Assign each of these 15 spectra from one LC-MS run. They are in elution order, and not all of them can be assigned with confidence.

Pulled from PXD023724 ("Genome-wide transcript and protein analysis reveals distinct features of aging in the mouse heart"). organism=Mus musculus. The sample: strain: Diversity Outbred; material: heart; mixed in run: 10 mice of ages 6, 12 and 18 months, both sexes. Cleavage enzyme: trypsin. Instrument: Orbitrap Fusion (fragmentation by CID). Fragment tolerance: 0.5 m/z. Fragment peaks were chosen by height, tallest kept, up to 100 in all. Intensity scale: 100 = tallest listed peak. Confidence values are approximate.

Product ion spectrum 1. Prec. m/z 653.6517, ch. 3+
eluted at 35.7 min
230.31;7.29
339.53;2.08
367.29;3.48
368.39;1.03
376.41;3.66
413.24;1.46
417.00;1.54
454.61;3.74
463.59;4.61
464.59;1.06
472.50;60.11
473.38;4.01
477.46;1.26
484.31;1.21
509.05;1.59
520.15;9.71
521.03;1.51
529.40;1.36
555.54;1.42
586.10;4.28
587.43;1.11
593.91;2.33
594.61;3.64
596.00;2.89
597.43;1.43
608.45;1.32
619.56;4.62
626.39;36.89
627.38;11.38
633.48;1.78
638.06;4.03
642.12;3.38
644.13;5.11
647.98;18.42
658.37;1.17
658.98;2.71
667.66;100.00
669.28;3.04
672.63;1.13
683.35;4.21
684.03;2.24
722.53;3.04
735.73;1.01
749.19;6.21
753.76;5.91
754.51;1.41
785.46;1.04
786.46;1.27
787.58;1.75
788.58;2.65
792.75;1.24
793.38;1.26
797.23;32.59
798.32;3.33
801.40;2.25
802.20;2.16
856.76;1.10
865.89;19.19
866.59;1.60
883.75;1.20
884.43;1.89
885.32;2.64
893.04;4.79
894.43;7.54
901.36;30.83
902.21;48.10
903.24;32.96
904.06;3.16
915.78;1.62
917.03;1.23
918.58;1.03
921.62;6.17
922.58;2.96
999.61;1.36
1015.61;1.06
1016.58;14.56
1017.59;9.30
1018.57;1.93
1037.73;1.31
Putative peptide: (tmt)-HSGDFGADAQGAMSK(tmt) with a sodium ion in place of a proton (+21.982 Da) (unlocalised)
Assignment confidence: 90%
Species: Mus musculus
Peak assignments: 367.29 b(1), 368.39 b(1)+i, 376.41 y(1), 520.15 b(8)^2, 593.91 y(10)^2, 619.56 b(10)^2, 626.39 b(4), 627.38 b(4)+i, 667.66 y(11)^2, 683.35 b(12)^2, 722.53 y(5), 749.19 b(13)^2, 797.23 y(14)^2, 901.36 b(7), 921.62 y(7), 922.58 y(7)+i

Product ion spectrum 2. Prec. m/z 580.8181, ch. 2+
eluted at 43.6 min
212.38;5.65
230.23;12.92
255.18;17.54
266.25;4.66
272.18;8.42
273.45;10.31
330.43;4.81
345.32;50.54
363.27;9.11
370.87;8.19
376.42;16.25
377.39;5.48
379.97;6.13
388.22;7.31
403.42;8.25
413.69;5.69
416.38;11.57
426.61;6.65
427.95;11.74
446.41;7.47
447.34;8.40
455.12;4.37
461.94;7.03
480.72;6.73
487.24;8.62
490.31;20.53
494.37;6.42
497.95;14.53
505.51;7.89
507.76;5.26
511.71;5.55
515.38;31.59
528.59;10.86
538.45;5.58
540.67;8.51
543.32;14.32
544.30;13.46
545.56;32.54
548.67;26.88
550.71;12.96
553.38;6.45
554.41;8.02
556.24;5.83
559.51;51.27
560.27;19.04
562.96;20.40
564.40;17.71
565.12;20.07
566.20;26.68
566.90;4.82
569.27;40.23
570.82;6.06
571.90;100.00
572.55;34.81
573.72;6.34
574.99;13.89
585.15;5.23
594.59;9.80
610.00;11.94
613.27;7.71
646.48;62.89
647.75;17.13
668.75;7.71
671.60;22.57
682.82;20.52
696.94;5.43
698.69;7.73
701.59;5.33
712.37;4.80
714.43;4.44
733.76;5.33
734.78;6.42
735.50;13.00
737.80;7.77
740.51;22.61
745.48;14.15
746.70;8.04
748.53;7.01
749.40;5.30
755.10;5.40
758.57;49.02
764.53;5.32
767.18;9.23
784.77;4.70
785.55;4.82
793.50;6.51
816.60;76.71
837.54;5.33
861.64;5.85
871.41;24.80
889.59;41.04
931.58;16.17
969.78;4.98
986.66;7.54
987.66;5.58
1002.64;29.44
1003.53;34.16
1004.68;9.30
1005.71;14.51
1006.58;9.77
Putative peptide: (tmt)-N(deam)AVGVSMPR
Assignment confidence: 99%
Mods: a TMT 6/10/11-plex tag on the N-terminus and deamidation on N1
Species: Mus musculus
Peak assignments: 272.18 y(2), 345.32 b(1), 403.42 y(3), 416.38 b(2), 490.31 y(4), 515.38 b(3), 554.41 b(4)-18, 571.90 prec-18^2, 646.48 y(6), 671.60 b(5), 740.51 b(6)-18, 745.48 y(7), 758.57 b(6), 816.60 y(8), 861.64 a(7), 889.59 b(7), 986.66 b(8), 987.66 b(8)+i

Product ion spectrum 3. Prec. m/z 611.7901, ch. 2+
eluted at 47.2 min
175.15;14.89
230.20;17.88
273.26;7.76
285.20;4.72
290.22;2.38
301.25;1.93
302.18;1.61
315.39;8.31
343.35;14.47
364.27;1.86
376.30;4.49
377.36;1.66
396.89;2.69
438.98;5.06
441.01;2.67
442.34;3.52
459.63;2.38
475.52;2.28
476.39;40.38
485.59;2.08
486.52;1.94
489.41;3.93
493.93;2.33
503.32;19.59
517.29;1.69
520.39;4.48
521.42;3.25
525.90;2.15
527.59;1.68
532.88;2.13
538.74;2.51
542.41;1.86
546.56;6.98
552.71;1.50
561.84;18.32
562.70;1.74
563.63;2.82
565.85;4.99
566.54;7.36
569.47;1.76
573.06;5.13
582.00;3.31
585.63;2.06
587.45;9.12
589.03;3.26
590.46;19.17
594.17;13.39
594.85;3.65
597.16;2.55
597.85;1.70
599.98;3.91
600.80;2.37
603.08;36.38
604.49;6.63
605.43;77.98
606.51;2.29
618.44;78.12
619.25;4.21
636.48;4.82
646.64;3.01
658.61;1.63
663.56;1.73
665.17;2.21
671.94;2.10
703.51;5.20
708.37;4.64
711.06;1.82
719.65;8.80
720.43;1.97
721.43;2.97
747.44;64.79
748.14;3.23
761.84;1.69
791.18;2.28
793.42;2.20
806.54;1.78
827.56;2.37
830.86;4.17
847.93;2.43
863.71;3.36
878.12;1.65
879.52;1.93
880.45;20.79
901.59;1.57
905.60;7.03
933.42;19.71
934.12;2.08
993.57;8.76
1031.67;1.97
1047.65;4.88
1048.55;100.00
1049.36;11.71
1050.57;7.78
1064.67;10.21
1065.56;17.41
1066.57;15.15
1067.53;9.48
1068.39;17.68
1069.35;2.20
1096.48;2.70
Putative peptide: (tmt)-IC(cam)DQ(deam)WDR
Assignment confidence: 99%
Mods: a TMT 6/10/11-plex tag on the N-terminus, carbamidomethylation on C2 and deamidation on Q4
Species: Mus musculus
Peak assignments: 175.15 y(1), 273.26 y(2)-17, 290.22 y(2), 315.39 a(1), 343.35 b(1), 476.39 y(3), 503.32 b(2), 590.46 a(3), 603.08 prec-18^2, 605.43 y(4), 606.51 y(4)+i, 618.44 b(3), 619.25 b(3)+i, 747.44 b(4), 880.45 y(6), 933.42 b(5), 1048.55 b(6), 1049.36 b(6)+i

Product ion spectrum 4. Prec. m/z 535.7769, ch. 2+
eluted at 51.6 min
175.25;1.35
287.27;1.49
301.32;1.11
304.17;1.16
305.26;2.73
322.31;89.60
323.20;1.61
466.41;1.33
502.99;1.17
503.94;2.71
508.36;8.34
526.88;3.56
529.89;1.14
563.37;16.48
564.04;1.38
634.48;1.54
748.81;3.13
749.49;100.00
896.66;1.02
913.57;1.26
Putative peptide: (tmt)-AFN(deam)ADFR
Assignment confidence: 98%
Mods: a TMT 6/10/11-plex tag on the N-terminus and deamidation on N3
Peak assignments: 175.25 y(1), 301.32 b(1), 305.26 y(2)-17, 322.31 y(2), 508.36 y(4), 526.88 prec-18^2, 563.37 b(3), 634.48 b(4), 749.49 b(5)

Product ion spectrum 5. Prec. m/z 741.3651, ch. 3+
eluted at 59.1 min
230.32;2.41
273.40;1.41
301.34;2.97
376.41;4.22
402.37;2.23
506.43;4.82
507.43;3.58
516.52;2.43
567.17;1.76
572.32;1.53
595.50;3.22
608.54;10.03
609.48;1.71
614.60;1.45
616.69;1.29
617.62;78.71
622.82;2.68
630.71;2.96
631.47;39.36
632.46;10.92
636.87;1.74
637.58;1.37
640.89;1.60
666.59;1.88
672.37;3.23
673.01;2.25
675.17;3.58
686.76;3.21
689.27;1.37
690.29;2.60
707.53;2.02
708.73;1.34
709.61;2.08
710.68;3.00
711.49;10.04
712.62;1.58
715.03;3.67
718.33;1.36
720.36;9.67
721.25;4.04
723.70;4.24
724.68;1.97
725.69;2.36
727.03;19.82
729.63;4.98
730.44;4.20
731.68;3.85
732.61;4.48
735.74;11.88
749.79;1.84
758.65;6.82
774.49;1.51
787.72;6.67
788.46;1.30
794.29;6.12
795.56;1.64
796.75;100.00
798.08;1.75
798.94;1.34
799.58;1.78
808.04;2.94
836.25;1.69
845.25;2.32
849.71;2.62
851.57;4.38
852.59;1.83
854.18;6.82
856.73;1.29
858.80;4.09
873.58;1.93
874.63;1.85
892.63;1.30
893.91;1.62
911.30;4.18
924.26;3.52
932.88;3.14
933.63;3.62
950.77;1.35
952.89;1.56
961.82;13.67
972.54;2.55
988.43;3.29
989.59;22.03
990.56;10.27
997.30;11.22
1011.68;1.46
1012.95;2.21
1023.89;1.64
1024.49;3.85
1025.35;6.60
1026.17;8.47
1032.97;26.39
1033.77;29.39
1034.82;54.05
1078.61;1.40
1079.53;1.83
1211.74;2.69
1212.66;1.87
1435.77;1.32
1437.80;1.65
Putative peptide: (tmt)-ATNDVGSDTC(cam)VGSVTMK(tmt) and a sodium ion in place of a proton (+21.982 Da), position not fixed by the fragments
Assignment confidence: 90%
Species: Mus musculus
Peak assignments: 301.34 b(1), 376.41 y(1), 402.37 b(2), 506.43 b(8)^2, 516.52 b(3), 608.54 y(3), 609.48 y(3)+i, 631.47 b(4), 632.46 b(4)+i, 675.17 y(10)^2, 707.53 y(4), 715.03 b(12)^2, 735.74 prec-18^3, 758.65 b(13)^2, 796.75 y(13)^2, 808.04 b(14)^2, 851.57 y(6), 852.59 y(6)+i, 854.18 y(14)^2, 911.30 y(15)^2, 924.26 b(16)^2, 933.63 y(7)-17, 961.82 y(16)^2, 1211.74 y(9), 1212.66 y(9)+i

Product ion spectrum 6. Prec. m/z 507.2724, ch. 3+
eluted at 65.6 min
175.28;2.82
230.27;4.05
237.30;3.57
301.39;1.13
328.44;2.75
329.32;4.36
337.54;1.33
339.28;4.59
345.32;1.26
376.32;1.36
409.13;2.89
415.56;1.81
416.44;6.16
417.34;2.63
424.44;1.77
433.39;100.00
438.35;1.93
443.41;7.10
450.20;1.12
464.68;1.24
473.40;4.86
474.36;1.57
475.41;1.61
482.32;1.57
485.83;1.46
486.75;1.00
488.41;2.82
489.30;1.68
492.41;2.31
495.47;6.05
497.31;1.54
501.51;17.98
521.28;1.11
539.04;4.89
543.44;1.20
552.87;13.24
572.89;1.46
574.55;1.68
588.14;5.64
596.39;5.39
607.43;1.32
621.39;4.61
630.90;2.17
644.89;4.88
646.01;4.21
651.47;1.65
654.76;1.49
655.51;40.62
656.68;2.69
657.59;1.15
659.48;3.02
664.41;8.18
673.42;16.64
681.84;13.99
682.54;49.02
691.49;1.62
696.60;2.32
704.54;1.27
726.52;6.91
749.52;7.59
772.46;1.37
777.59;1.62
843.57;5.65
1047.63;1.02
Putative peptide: no confident match

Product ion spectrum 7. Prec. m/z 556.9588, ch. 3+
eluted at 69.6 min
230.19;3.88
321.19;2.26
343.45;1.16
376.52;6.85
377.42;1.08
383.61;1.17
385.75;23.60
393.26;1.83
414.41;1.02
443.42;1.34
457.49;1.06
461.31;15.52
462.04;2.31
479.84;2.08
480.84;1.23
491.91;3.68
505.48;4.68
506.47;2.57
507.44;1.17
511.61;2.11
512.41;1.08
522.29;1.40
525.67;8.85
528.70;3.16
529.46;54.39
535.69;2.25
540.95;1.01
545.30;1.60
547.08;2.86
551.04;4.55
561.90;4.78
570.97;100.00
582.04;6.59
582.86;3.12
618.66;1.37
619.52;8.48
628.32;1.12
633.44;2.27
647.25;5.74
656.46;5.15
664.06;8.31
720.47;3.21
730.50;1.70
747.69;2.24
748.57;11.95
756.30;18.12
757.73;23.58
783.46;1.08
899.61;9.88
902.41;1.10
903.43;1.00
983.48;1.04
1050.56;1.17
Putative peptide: (tmt)-IADASPDEGWK(tmt) with a sodium ion in place of a proton (+21.982 Da); the site is not settled
Assignment confidence: 90%
Species: Mus musculus
Peak assignments: 376.52 y(1), 377.42 y(1)+i, 385.75 y(4)^2, 491.91 y(6)^2, 525.67 b(8)^2, 529.46 b(3), 551.04 prec-18^3, 561.90 y(8)-18^2, 570.97 y(8)^2, 619.52 y(3), 664.06 y(10)^2, 899.61 b(7)

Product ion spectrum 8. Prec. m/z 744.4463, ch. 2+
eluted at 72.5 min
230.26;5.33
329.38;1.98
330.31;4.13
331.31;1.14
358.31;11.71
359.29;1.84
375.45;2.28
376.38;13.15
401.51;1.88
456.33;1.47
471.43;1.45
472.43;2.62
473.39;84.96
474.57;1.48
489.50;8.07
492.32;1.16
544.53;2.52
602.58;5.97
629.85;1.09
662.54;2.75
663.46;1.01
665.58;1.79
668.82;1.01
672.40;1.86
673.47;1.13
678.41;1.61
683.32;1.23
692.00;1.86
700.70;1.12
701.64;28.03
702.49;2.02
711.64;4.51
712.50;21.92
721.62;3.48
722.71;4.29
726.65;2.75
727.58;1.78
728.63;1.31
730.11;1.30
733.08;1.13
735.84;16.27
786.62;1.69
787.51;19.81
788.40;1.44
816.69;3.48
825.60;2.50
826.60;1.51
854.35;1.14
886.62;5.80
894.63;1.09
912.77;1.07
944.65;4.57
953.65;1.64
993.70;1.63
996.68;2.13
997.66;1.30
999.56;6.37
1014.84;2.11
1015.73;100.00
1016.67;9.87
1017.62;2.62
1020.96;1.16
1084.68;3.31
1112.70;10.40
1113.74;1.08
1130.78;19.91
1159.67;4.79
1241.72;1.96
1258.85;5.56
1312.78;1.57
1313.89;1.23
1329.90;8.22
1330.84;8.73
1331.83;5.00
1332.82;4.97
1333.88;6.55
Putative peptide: (tmt)-QN(deam)AQDVLLK(tmt)
Assignment confidence: 98%
Mods: a TMT 6/10/11-plex tag on the N-terminus, deamidation on N2 and a TMT 6/10/11-plex tag on K9
Species: Mus musculus
Peak assignments: 330.31 a(1), 358.31 b(1), 359.29 b(1)+i, 376.38 y(1), 472.43 y(2)-17, 473.39 b(2), 474.57 b(2)+i, 489.50 y(2), 544.53 b(3), 602.58 y(3), 701.64 y(4), 702.49 y(4)+i, 735.84 prec-18^2, 787.51 b(5), 788.40 b(5)+i, 816.69 y(5), 886.62 b(6), 944.65 y(6), 999.56 b(7), 1015.73 y(7), 1016.67 y(7)+i, 1084.68 a(8), 1112.70 b(8), 1130.78 y(8)

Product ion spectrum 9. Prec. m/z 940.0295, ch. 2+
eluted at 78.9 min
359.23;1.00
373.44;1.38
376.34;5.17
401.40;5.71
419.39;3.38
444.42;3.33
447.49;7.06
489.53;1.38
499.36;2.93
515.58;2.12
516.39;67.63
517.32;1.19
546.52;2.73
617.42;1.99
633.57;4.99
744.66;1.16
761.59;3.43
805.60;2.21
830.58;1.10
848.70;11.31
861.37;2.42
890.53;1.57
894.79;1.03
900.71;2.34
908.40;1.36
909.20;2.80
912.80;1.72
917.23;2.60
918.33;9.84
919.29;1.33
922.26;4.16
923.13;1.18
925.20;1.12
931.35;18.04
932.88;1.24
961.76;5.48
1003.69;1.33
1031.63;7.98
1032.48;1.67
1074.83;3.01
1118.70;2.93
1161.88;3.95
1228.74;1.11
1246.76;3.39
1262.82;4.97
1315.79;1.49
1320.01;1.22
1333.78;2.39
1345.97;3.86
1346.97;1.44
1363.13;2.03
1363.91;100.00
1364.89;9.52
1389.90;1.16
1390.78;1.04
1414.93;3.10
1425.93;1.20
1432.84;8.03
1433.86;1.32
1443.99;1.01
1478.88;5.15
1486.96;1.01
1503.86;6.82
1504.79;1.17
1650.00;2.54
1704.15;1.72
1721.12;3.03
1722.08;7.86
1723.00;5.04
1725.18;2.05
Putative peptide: (tmt)-GNN(deam)TTSLLSQSVAK(tmt)
Assignment confidence: 95%
Mods: a TMT 6/10/11-plex tag on the N-terminus, deamidation on N3 and a TMT 6/10/11-plex tag on K14
Species: Mus musculus
Peak assignments: 376.34 y(1), 401.40 b(2), 447.49 y(2), 499.36 b(3)-17, 516.39 b(3), 517.32 b(3)+i, 546.52 y(3), 617.42 b(4), 633.57 y(4), 761.59 y(5), 805.60 b(6), 848.70 y(6), 900.71 b(7)-18, 931.35 prec-18^2, 961.76 y(7), 1031.63 b(8), 1032.48 b(8)+i, 1074.83 y(8), 1118.70 b(9), 1161.88 y(9), 1228.74 b(10)-18, 1246.76 b(10), 1262.82 y(10), 1315.79 b(11)-18, 1333.78 b(11), 1345.97 y(11)-18, 1363.91 y(11), 1364.89 y(11)+i, 1414.93 b(12)-18, 1432.84 b(12), 1433.86 b(12)+i, 1478.88 y(12), 1503.86 b(13), 1504.79 b(13)+i

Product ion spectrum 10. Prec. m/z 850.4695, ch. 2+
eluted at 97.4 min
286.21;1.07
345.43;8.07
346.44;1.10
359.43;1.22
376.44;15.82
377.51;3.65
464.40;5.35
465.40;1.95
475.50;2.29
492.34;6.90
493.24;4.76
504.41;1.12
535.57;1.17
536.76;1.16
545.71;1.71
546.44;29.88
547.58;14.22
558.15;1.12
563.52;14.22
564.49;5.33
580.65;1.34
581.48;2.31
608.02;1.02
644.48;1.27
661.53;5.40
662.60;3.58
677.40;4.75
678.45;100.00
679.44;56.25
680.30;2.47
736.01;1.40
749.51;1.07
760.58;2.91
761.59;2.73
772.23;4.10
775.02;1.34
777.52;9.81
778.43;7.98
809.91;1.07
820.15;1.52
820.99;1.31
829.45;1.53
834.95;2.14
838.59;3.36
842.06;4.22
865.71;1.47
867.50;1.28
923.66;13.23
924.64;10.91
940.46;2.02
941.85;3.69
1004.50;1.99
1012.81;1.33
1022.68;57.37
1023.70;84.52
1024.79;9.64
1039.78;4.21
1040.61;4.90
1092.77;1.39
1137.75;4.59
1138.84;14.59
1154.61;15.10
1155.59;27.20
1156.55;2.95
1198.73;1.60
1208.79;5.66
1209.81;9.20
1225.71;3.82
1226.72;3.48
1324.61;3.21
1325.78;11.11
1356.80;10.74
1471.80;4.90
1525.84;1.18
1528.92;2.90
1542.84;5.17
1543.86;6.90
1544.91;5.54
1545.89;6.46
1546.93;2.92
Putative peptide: (tmt)-DFAN(deam)VYVDAVK(tmt)
Assignment confidence: 99%
Mods: a TMT 6/10/11-plex tag on the N-terminus, deamidation on N4 and a TMT 6/10/11-plex tag on K11
Species: Mus musculus
Peak assignments: 345.43 b(1), 376.44 y(1), 377.51 y(1)+i, 464.40 a(2), 475.50 y(2), 492.34 b(2), 546.44 y(3), 547.58 y(3)+i, 563.52 b(3), 564.49 b(3)+i, 661.53 y(4), 678.45 b(4), 679.44 b(4)+i, 760.58 y(5), 777.52 b(5), 923.66 y(6), 940.46 b(6), 1022.68 y(7), 1039.78 b(7), 1137.75 y(8), 1154.61 b(8), 1208.79 y(9), 1225.71 b(9), 1226.72 b(9)+i

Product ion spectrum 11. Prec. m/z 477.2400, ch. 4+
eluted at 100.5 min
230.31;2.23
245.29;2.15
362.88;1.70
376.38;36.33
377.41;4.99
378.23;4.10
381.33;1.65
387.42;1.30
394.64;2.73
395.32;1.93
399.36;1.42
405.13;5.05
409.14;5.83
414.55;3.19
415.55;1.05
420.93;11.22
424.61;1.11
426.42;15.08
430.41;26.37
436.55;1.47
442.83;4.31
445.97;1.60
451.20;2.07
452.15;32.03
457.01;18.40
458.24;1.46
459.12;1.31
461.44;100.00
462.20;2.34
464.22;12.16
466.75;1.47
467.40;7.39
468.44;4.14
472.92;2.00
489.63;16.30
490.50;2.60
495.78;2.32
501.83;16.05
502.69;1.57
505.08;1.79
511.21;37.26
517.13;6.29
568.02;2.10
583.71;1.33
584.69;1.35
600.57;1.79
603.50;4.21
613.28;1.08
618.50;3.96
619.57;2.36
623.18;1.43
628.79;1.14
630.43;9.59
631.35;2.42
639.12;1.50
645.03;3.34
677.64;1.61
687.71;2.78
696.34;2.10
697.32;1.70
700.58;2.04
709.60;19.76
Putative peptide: (tmt)-AITDAAMM(ox)AEELK(tmt) plus a calcium ion in place of two protons (+37.947 Da), site not determined
Assignment confidence: 80%
Competing matches: (tmt)-AITDAAM(ox)MAEELK(tmt) + a calcium ion in place of two protons (+37.947 Da) (site open) [10%]
Peak assignments, assuming the first: 245.29 y(2)^2, 376.38 y(1), 377.41 y(1)+i, 452.15 b(7)^2, 489.63 y(2), 490.50 y(2)+i, 568.02 y(7)^2, 603.50 y(8)^2, 618.50 y(3), 630.43 b(4), 631.35 b(4)+i, 696.34 y(10)^2, 709.60 b(11)^2

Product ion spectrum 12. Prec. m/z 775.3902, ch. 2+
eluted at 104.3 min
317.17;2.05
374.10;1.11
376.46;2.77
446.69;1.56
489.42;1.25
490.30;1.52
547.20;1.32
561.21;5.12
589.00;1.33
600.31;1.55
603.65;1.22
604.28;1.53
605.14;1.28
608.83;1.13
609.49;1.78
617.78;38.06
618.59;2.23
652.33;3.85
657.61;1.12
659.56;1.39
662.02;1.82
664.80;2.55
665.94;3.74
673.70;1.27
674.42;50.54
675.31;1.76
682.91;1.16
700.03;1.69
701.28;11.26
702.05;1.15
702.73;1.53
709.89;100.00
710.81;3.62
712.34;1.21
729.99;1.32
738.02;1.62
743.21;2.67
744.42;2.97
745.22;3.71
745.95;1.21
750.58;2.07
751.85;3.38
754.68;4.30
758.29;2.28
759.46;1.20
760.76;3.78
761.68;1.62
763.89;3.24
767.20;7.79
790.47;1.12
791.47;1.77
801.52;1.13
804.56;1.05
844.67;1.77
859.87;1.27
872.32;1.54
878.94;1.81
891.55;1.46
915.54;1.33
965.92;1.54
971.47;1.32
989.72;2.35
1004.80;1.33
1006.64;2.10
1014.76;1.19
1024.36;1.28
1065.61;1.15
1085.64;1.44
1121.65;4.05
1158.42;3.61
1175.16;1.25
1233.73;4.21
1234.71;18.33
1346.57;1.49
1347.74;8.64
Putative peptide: (tmt)-SLNSEMDNILAN
Assignment confidence: 45%
Peak assignments: 760.76 b(5), 761.68 b(5)+i

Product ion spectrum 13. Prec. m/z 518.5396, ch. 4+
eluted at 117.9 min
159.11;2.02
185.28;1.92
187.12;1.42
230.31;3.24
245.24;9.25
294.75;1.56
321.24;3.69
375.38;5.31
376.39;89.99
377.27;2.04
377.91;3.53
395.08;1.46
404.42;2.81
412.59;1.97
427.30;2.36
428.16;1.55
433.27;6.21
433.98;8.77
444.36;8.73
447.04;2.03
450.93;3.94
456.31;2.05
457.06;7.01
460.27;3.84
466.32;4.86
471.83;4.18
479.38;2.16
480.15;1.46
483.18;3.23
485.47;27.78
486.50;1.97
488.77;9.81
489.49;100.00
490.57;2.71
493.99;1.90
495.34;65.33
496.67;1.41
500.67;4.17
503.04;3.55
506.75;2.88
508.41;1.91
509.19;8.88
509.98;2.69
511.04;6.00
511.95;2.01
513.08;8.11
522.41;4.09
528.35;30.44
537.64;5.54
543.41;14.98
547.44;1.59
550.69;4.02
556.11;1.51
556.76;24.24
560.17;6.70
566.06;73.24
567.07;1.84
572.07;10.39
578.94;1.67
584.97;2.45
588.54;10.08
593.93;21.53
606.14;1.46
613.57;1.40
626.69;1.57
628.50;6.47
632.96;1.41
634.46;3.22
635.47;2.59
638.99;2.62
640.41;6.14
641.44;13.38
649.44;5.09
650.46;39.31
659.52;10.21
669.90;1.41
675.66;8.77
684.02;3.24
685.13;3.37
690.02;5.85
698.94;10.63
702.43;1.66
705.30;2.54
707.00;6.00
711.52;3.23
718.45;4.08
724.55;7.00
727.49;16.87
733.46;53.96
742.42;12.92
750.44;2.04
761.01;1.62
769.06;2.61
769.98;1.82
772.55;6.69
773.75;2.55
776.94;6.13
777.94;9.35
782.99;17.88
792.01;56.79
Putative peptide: (tmt)-VDQSILTGESVSVIK(tmt) with a calcium ion in place of two protons (+37.947 Da) (unlocalised)
Assignment confidence: 90%
Peak assignments: 245.24 y(2)^2, 376.39 y(1), 377.27 y(1)+i, 444.36 b(2), 489.49 y(2), 490.57 y(2)+i, 543.41 y(8)^2, 588.54 y(3), 593.93 y(9)^2, 641.44 b(4)-18 or y(10)-18^2, 650.46 y(10)^2, 659.52 b(4), 675.66 y(4), 698.94 b(11)^2, 707.00 y(11)^2, 733.46 b(12)-18^2, 742.42 b(12)^2, 772.55 b(5), 782.99 b(13)-18^2, 792.01 b(13)^2

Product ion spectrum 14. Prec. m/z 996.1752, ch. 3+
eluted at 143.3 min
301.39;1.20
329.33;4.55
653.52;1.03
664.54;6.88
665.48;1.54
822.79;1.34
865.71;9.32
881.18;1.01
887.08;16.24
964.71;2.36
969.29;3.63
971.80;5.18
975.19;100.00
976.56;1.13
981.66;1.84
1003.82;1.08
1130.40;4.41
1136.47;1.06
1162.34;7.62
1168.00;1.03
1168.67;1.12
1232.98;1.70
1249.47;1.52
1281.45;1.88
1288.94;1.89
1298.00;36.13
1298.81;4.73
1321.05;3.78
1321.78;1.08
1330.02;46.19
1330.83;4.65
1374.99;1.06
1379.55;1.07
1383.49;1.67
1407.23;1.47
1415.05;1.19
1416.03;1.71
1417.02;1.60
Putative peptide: no reliable match

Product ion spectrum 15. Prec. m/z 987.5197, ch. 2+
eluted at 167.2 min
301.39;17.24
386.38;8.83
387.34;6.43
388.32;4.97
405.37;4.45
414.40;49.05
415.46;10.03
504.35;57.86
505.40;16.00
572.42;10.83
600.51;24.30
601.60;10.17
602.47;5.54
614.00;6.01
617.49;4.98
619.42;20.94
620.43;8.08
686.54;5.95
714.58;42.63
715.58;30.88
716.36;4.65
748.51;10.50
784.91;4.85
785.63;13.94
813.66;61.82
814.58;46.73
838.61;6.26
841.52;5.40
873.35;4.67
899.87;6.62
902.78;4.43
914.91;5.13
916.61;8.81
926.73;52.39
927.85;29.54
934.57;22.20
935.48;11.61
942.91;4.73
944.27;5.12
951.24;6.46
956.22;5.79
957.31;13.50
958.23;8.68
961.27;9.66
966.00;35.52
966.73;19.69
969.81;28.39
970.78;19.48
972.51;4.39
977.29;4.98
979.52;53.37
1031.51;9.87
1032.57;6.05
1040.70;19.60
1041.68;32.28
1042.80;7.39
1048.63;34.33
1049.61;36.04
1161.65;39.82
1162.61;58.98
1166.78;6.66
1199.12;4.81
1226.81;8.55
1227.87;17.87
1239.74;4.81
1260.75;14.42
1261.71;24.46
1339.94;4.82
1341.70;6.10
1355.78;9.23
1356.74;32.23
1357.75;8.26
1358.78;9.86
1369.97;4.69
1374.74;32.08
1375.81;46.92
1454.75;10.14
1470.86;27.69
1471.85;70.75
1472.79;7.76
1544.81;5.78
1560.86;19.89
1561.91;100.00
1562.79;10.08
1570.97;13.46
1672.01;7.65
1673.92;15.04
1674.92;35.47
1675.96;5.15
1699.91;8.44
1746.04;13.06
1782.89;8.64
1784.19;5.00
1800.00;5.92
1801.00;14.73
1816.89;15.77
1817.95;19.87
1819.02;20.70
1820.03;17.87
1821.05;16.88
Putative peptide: (tmt)-AIWNVINWEN(deam)VTER
Assignment confidence: 99%
Mods: a TMT 6/10/11-plex tag on the N-terminus and deamidation on N10
Species: Mus musculus
Peak assignments: 301.39 b(1), 386.38 a(2), 405.37 y(3), 414.40 b(2), 415.46 b(2)+i, 504.35 y(4), 505.40 y(4)+i, 572.42 a(3) or y(9)-18^2, 600.51 b(3), 601.60 b(3)+i, 619.42 y(5), 620.43 y(5)+i, 686.54 a(4), 714.58 b(4), 748.51 y(6), 785.63 a(5), 813.66 b(5), 916.61 y(7)-18, 926.73 b(6), 927.85 b(6)+i, 934.57 y(7), 935.48 y(7)+i, 1031.51 y(8)-17, 1032.57 y(8)-17+i, 1040.70 b(7), 1048.63 y(8), 1161.65 y(9), 1226.81 b(8), 1260.75 y(10), 1355.78 b(9), 1374.74 y(11), 1470.86 b(10), 1560.86 y(12), 1673.92 y(13), 1800.00 b(13)